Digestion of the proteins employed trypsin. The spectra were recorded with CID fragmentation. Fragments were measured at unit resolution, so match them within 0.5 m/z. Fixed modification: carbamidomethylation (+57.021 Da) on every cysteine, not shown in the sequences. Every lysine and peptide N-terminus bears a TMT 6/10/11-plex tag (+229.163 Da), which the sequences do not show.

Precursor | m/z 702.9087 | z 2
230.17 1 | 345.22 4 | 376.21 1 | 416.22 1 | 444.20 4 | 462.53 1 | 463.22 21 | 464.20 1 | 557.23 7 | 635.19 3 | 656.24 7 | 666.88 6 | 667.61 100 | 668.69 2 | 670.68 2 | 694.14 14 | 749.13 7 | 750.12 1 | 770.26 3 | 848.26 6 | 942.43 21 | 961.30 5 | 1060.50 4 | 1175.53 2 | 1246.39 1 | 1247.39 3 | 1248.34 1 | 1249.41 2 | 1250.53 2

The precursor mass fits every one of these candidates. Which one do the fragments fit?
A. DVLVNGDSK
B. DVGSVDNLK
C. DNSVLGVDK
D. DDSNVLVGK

A. b and y ions matched to peaks: 13 for A, 5 for B, 3 for C and 3 for D.

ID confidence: 0.99
Labelled peaks:
b7	942.43
y2	463.22
y5	749.13
b3	557.23
b4	656.24
y6	848.26
y7	961.30
b1	345.22
b2	444.20
y8	1060.50
y4	635.19
b5	770.26
a2	416.22
y2 M+1	464.20
y1	376.21
y5 M+1	750.12